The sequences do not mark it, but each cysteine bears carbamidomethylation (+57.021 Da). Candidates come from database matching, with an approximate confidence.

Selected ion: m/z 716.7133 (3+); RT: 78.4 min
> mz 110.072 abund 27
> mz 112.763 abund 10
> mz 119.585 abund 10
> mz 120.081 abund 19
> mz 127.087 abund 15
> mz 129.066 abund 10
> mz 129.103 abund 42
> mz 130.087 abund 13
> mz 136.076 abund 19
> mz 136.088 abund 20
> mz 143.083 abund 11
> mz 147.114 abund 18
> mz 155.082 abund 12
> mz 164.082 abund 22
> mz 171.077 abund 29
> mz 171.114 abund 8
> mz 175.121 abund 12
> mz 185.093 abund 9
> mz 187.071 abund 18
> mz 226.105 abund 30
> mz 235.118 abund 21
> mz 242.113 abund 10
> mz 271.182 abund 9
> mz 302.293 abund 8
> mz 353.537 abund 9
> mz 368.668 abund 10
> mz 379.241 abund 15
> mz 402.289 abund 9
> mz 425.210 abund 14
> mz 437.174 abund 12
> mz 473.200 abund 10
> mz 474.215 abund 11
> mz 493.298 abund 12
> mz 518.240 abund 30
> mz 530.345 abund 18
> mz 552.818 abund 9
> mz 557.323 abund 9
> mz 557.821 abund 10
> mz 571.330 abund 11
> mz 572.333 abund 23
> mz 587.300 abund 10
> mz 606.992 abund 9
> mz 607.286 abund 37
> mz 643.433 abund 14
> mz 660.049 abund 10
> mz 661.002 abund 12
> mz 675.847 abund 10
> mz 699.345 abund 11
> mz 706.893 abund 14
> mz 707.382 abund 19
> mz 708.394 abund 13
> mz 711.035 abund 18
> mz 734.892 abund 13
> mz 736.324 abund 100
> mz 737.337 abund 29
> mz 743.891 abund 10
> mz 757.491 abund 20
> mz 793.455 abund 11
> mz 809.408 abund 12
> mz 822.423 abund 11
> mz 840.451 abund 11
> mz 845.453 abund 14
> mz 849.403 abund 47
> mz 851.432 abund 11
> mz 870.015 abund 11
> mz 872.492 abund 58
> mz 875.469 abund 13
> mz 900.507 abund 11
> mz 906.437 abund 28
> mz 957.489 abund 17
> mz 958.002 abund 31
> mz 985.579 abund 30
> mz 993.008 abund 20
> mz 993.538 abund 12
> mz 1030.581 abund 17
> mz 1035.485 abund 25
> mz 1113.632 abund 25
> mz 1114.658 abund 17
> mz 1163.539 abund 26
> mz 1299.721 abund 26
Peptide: [Delta:H(2)C(2)]-HADSVAELGEQIDNLQRVK
Reliability: medium
Observed mass: 2147.118 Da
Assigned peaks: {"y1 +K": 147.114, "y3 +RV": 402.289, "y4 +Q": 530.345, "y5 +L": 643.433, "y6^2+ +N": 379.241, "y7 +D": 872.492, "y8 +I": 985.579, "y8^2+": 493.298, "y9 +Q": 1113.632, "y9^2+": 557.323, "y11 +GE": 1299.721, "y12^2+ +L": 706.893, "y17^2+": 957.489, "y18^2+ +A": 993.008, "b1 +[Delta:H(2)C(2)]-H": 164.082, "b2 +A": 235.118, "b4 +DS": 437.174, "b6 +VA": 607.286, "b7 +E": 736.324, "b7^2+": 368.668, "b8 +L": 849.403, "b8^2+": 425.210, "b9 +G": 906.437, "b10 +E": 1035.485, "b10^2+": 518.240, "b11 +Q": 1163.539, "y1-18": 129.103, "y1-17": 130.087, "a1": 136.088, "prec-17^3+": 711.035, "int VA": 171.114, "int AD": 187.071, "H immonium": 110.072, "y9^2+ isotope": 557.821}

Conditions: Species in the dataset: Anolis carolinensis and Pogona vitticeps. Sample details: material: back skin. For digestion, trypsin was used. For these measurements the instrument was Orbitrap Exploris 480 and fragmentation was done by HCD.